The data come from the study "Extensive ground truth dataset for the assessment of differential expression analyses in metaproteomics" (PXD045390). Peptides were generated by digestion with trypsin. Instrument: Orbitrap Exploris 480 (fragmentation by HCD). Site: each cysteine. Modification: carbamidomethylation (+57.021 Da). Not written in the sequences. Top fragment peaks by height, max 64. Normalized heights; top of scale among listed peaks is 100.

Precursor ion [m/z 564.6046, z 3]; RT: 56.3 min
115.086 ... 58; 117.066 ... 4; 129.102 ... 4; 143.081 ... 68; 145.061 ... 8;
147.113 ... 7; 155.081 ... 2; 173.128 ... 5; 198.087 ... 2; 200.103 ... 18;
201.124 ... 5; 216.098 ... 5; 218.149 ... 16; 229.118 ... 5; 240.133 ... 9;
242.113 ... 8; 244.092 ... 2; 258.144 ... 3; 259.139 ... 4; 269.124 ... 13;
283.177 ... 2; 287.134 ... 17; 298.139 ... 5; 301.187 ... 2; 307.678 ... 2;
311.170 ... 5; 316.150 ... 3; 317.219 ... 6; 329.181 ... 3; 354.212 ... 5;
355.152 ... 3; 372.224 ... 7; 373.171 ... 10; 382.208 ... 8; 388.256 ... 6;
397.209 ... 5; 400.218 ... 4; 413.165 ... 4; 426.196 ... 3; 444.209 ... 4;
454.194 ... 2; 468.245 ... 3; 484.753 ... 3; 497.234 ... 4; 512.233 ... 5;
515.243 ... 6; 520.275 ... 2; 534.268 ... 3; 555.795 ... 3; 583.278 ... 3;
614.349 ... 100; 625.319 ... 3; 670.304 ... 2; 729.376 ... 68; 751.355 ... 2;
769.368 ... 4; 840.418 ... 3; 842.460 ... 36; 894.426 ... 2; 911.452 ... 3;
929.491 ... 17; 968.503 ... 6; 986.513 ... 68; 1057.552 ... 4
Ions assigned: {"129.102": "y1-H2O", "147.113": "y1", "216.098": "a2", "244.092": "b2", "894.426": "y9"}
Proposed peptide: NEDRSPVSAADFAANK
Confidence: 60%
Close rivals: none in contention
Likely also present: AAGSLDPEAVAK, 2+, precursor 564.80. Ions: b2 143.081, b3 200.103, y2 218.149, b4 287.134, y3 317.219, y4 388.256, b5 400.218, b6 515.243, y6 614.349, y7 729.376, y8 842.460, b10 911.452, y9 929.491, y10 986.513, y11 1057.552